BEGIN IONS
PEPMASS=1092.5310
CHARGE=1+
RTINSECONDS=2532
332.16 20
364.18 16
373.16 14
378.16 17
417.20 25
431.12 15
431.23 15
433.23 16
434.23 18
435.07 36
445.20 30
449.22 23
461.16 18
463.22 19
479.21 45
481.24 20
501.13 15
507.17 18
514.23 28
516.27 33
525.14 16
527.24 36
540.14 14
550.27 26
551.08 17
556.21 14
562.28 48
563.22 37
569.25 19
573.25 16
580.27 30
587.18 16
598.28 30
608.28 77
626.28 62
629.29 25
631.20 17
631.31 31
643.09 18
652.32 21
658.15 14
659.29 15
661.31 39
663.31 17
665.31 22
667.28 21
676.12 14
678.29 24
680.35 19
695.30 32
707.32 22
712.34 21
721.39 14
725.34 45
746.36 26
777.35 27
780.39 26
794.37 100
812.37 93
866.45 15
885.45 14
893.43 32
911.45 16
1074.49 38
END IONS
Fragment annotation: 378.16 b3 +YVD, 479.21 b4 +T, 626.28 b5 +F, 725.34 b6 +V, 812.37 b7 +S, 911.45 b8 +V, 608.28 b5-H2O, 707.32 b6-H2O, 794.37 b7-H2O, 893.43 b8-H2O, 598.28 a5, 1074.49 parent-H2O, 463.22 int VDTF
Candidate: YVDTFVSVY - probable, 90%
Modifications: none; Formula: C53H73N9O16; Bond coverage: 6 of 8; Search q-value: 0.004; Protein: Transmembrane protein 180 (MFSD13A, Q14CX5); Species: Homo sapiens

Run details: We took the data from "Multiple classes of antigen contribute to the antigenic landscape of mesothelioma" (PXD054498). Sample from Homo sapiens. Sample conditions: material: pleural effusion cells; clinical group: epithelioid malignant pleural mesothelioma; extract: HLA class I peptides (W6/32 immunoprecipitation). Data were acquired on peptides that had not been treated with a protease. For these measurements the instrument was Bruker Daltonics timsTOF series.